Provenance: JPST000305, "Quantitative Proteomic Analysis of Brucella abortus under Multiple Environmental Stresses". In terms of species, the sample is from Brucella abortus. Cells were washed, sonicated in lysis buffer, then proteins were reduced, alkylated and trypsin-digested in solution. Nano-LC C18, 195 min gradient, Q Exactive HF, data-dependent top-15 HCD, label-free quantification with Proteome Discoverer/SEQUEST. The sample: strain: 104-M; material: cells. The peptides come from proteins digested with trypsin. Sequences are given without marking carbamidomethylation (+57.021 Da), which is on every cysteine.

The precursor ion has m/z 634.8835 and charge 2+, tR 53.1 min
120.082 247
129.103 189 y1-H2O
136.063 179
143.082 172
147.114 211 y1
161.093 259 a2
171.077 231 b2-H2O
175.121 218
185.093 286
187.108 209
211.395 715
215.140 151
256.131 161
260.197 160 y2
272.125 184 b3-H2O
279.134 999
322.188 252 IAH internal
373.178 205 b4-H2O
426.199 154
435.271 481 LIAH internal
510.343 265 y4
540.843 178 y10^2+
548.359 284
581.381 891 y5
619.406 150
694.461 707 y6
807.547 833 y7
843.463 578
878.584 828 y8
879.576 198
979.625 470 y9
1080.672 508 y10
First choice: STTTALIAHIIK (secure)
Modifications: none
Precursor error: +1.9 ppm
Intensity explained: 59%
Bonds covered: 9 of 11
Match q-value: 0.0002
Protein: UDP-N-acetylmuramoylalanine--D-glutamate ligase (murD, Q57C76)
Location: 126-137
Neutral mass: 1267.752 Da
Stretches of unproven order: S1-T2, H9-I10